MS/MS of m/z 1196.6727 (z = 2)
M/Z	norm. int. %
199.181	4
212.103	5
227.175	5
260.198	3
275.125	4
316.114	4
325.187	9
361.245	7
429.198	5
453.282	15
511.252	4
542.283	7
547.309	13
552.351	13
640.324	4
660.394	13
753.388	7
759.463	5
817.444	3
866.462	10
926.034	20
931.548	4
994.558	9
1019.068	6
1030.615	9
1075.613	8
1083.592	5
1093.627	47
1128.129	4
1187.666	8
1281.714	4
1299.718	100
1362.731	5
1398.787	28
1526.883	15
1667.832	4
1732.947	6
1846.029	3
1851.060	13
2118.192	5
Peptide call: IIEGEPNLKVPGN(+0.98)VTAVLGETLK - 0.99
Molecular formula: C107H182N26O35
Monoisotopic mass: 2391.3261 Da
Error: +2.0 ppm
Protein: Polymeric immunoglobulin receptor (PIGR, P01833)
Protein positions: 457-479
Precursor neutral mass: 2391.331 Da
Annotated peaks: 260.198 is y2; 361.245 is y3; 547.309 is y5; 660.394 is y6; 759.463 is y7; 931.548 is y9; 1030.615 is y10; 1299.718 is y13; 1398.787 is y14; 1526.883 is y15; 1851.060 is y18; 926.034 is y18 2+; 1019.068 is y20 2+; 1083.592 is y21 2+; 227.175 is b2; 542.283 is b5; 866.462 is b8; 994.558 is b9; 1093.627 is b10; 1362.731 is b13; 817.444 is b16 2+; 1732.947 is b17; 1846.029 is b18; 1281.714 is y13-H2O; 1075.613 is b10-H2O; 199.181 is a2; 1187.666 is prec-H2O 2+; 212.103 is int. PN; 316.114 is int. EGE; 325.187 is int. PNL; 429.198 is int. IEGE; 453.282 is int. PNLK; 552.351 is int. PNLKV

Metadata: The analysed material came from Homo sapiens. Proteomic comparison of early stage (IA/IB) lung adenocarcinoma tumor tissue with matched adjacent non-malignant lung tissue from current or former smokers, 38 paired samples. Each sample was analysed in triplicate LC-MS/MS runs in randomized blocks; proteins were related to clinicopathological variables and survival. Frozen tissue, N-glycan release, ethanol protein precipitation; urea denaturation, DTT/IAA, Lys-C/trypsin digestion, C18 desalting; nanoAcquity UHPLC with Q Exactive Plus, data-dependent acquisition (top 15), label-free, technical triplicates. Recorded for this sample: material: lung tissue; clinical group: lung adenocarcinoma tumor; method: nanoLC-MS/MS, Q Exactive Plus, data-dependent, label-free. Cleavage enzyme: trypsin. The fragments were produced by HCD.